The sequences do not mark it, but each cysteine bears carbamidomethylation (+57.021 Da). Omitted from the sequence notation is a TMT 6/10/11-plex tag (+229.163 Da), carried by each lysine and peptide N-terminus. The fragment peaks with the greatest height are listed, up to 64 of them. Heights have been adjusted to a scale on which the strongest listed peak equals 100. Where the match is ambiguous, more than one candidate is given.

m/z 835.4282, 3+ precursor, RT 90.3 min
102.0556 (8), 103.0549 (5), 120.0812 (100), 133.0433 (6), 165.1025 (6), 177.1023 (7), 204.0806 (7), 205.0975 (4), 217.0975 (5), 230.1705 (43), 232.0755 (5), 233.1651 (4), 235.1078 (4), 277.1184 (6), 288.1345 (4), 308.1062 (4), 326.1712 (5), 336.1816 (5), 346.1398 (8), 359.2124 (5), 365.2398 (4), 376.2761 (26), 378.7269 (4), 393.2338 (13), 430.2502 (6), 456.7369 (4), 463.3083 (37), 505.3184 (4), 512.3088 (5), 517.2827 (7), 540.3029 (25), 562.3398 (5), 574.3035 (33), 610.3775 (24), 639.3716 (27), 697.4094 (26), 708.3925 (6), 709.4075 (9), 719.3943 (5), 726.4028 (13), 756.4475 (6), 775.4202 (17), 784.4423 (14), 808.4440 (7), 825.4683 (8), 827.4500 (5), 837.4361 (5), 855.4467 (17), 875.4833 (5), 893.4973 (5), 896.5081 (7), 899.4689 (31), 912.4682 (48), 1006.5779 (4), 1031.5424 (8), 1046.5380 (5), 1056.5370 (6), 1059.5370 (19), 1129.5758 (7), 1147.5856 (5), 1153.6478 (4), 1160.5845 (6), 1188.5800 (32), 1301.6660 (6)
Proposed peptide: YFVSEGFELFCAQSFSK (prob. 0.99)
Modifications: only the fixed ones; Elemental formula: C112[13C]8H172N22[15N]2O32S; Explained intensity: 72%; Backbone bonds with an ion: 16 of 16; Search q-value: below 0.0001; Precursor neutral mass: 2503.263 Da; Order not fixed by the main ion series: none
Peak identities:
102.06 immonium E
120.08 immonium F
133.04 immonium C(cam)
177.10 int GF-CO
204.08 int CA-CO
205.10 int GF
217.10 int SF-H2O
230.17 whole tag
232.08 int CA
235.11 int SF
277.12 int FE
308.11 int FC
365.24 a1
376.28 y1
393.23 b1
463.31 y2
512.31 a2
540.30 b2
610.38 y3
639.37 b3
697.41 y4
708.39 b4-H2O
726.40 b4
808.44 y5-NH3
825.47 y5
827.45 a5
837.44 b5-H2O
855.45 b5
896.51 y6
912.47 b6
1031.54 a7
1056.54 y7
1059.54 b7
1160.58 a8
1188.58 b8
1301.67 b9

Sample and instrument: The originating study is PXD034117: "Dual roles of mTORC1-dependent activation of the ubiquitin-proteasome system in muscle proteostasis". organism=Mus musculus. Proteolytic enzyme: trypsin. Measured on Q Exactive HF.